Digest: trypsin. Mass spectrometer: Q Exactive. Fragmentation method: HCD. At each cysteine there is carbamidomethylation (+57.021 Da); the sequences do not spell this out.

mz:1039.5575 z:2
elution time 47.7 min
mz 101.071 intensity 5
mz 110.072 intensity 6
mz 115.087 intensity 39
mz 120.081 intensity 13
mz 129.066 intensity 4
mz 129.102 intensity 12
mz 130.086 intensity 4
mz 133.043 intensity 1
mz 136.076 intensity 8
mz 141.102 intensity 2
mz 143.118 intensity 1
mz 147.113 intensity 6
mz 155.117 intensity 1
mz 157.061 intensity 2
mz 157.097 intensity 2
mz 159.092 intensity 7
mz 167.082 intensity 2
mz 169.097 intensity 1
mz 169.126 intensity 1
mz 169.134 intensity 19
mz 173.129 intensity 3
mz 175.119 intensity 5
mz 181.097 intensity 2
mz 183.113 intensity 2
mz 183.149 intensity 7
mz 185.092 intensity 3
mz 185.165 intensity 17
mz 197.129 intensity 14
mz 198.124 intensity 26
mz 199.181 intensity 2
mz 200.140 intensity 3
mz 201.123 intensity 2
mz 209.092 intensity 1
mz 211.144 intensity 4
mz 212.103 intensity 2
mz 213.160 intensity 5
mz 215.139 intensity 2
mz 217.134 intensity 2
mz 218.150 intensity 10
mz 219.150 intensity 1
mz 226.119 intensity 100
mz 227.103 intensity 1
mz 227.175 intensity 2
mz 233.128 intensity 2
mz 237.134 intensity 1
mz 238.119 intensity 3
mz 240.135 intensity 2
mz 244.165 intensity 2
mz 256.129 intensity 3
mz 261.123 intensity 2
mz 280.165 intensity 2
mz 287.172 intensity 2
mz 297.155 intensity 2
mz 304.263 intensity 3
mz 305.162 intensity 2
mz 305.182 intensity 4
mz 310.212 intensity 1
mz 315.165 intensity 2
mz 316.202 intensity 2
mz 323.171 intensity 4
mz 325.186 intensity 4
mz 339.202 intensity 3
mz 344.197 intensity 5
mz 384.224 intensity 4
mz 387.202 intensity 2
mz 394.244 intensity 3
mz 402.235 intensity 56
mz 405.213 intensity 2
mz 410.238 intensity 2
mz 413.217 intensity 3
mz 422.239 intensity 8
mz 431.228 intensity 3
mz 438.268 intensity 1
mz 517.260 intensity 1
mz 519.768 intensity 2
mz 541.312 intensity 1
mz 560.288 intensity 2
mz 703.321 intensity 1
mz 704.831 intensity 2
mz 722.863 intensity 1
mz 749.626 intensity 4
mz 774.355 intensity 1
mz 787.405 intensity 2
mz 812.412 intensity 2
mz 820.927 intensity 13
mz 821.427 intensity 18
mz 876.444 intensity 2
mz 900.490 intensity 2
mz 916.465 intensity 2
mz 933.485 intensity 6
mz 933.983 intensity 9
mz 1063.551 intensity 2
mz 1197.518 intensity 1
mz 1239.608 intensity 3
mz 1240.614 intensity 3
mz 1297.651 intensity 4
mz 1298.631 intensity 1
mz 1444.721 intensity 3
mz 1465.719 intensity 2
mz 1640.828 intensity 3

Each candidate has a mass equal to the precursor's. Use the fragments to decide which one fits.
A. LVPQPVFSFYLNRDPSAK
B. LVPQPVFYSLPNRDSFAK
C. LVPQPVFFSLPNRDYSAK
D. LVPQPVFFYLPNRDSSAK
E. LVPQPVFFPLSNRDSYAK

Candidate A. The counts of b and y ions that match are 17 for A, 11 for B, 13 for C, 12 for D and 11 for E.

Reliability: 99%
Marked peaks: 101.07 immonium Q; 120.08 immonium F; 129.10 y1-H2O; 130.09 y1-NH3; 136.08 immonium Y; 147.11 y1; 185.17 a2; 200.14 y2-H2O; 201.12 y2-NH3; 213.16 b2; 218.15 y2; 238.12 internal PSA-H2O; 256.13 internal PSA; 287.17 y3-H2O; 305.18 y3; 310.21 b3; 323.17 internal PQP; 325.19 internal VPQ; 344.20 internal PVF; 384.22 y4-H2O; 402.24 y4; 422.24 internal VPQP; 431.23 internal PVFS; 438.27 b4; 517.26 y5; 722.86 y12++; 787.41 y7; 812.41 y14-NH3++; 820.93 y14++; 821.43 y14++ isotope; 876.44 y15-NH3++; 900.49 y8; 933.49 y16++; 933.98 y16++ isotope; 1063.55 y9; 1297.65 y11; 1444.72 y12; 1640.83 y14